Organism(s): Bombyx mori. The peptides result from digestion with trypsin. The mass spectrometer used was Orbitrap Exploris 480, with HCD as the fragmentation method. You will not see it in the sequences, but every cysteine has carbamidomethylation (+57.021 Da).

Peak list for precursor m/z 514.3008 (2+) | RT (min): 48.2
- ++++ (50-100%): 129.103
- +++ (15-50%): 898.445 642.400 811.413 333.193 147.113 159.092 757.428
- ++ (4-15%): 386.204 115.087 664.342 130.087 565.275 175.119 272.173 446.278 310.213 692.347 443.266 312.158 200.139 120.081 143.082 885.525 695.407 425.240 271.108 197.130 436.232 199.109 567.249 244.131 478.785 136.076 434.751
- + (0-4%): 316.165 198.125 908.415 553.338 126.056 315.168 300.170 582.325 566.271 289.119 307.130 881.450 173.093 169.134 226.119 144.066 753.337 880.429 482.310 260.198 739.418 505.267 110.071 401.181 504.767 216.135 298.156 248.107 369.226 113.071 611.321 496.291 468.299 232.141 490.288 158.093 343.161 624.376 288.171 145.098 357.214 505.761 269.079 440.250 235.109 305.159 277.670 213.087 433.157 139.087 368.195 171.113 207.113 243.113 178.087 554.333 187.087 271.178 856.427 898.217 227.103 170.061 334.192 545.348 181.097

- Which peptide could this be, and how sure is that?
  {"AAKDPVLWK": "99%"}

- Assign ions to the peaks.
  y1-H2O (129.103), y5 (642.400), y2 (333.193), y1 (147.113), imm(W) (159.092), y6 (757.428), b4 (386.204), a2 (115.087), y1-NH3 (130.087), y3 (446.278), int. PVL (310.213), y7^2+ (443.266), int. DPV (312.158), b2 (143.082), y7 (885.525), b7 (695.407), int. DPVL (425.240), y8^2+ (478.785), y7-NH3^2+ (434.751), y2-NH3 (316.165), int. AKD (315.168), b6 (582.325), y6-H2O (739.418), int. PVLW (496.291), int. KDPV (440.250), b4-H2O (368.195), a6 (554.333), b3 (271.178), y4 (545.348)
Probably mixed in: KSFVENFR (2+, m/z 513.77): y1 (175.119), b2 (216.135), y3 (436.232), y4 (565.275), y5 (664.342), y6 (811.413), y7 (898.445)